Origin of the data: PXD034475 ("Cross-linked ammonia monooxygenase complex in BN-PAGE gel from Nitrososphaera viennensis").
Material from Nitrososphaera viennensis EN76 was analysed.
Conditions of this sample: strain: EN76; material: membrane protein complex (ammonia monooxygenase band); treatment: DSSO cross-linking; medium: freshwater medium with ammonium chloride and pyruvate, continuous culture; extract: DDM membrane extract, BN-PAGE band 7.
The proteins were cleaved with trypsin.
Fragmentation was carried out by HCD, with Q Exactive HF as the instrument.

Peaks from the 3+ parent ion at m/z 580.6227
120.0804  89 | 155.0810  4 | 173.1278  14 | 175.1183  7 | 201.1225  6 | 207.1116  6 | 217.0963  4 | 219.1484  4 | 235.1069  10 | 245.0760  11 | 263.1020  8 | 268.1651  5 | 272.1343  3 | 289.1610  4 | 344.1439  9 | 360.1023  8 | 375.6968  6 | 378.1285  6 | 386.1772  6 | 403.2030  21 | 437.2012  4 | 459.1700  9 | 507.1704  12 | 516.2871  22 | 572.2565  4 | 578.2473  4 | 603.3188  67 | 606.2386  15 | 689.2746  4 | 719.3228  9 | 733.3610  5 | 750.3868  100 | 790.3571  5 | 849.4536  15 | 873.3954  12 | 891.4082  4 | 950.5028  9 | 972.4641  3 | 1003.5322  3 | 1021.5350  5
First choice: FDDEVLATVFSINNR (99%)
Modified residues: none
Monoisotopic mass: 1738.8526 Da
Precursor mass error: -3.6 ppm
Matched intensity: 94%
Cleavages seen: 13 of 14
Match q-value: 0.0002
Protein match: histidine kinase (NVIE_001570, A0A060HME2)
Location: 39-53
Measured neutral mass: 1738.846 Da
Residues whose order the peaks leave open: F1-D2
Marked peaks: 750.3868 (y6) | 120.0804 (F immonium) | 603.3188 (y5) | 516.2871 (y4) | 403.2030 (y3) | 606.2386 (b5) | 849.4536 (y7) | 173.1278 (internal TV-CO) | 507.1704 (b4) | 873.3954 (b8-H2O) | 245.0760 (internal DE) | 235.1069 (a2) | 459.1700 (internal DDEV) | 719.3228 (b6) | 344.1439 (internal DEV) | 950.5028 (y8) | 360.1023 (internal DDE) | 263.1020 (b2) | 175.1183 (y1) | 378.1285 (b3) | 375.6968 (y6++) | 201.1225 (internal TV) | 386.1772 (y3-NH3) | 1021.5350 (y9) | 733.3610 (y6-NH3) | 790.3571 (b7) | 578.2473 (a5) | 289.1610 (y2) | 891.4082 (b8) | 1003.5322 (y9-H2O) | 972.4641 (b9-H2O) | 272.1343 (y2-NH3)